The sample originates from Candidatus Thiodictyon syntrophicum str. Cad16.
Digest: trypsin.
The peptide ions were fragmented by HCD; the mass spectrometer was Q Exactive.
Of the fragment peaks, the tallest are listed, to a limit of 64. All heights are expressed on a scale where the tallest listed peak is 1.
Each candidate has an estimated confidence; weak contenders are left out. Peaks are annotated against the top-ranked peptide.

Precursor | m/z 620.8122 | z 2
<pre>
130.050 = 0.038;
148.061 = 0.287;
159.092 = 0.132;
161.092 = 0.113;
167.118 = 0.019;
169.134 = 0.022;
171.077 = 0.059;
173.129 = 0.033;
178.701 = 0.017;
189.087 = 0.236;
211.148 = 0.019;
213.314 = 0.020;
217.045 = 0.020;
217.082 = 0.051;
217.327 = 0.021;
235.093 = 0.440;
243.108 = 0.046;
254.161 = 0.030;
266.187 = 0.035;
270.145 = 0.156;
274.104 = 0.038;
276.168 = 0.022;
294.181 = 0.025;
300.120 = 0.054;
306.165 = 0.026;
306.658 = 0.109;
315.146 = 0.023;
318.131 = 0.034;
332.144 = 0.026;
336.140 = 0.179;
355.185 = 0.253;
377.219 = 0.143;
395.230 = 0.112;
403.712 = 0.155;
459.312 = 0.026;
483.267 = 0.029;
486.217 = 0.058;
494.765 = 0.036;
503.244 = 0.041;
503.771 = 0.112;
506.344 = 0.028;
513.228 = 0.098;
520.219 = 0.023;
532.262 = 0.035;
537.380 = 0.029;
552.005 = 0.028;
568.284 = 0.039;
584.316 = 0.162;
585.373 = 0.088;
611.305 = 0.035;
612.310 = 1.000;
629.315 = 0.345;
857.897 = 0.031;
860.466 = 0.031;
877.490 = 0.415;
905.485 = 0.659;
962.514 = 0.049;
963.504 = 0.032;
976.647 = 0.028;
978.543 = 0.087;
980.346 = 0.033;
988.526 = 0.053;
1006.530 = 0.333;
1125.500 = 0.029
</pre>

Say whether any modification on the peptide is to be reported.
No.

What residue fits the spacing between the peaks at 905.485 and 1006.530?
They sit 101.045 apart, and that matches threonine (T) (residue mass 101.048).

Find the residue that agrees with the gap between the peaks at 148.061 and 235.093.
With a residue mass of 87.032, serine (S) matches the gap of 87.032.

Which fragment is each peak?
y1-18 = 130.05, y1 = 148.06, internal-TS-28 = 161.09, internal-TS-18 = 171.08, internal-TS = 189.09, y2-18 = 217.08, y2 = 235.09, b2 = 254.16, internal-PPV = 294.18, b5(2+) = 306.66, y3-18 = 318.13, y3 = 336.14, b6(2+) = 355.19, internal-PPVT = 395.23, b7(2+) = 403.71, b9-18(2+) = 494.77, b9(2+) = 503.77, y5 = 532.26, a5 = 584.32, y6-18 = 611.31, b5 = 612.31, y6 = 629.32, a8 = 877.49, b8 = 905.49, a9 = 978.54, b9-18 = 988.53, b9 = 1006.53

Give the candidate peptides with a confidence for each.
RPETQPPVTSE
Match probability: 99%

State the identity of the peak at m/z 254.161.
m/z 254.161, ion b2, the first 2 residues (RP), charge 1+.

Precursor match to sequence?
Calc. m/z 620.8120, error +0.3 ppm.

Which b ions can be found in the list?
b2, b5, b6, b7, b8 and b9.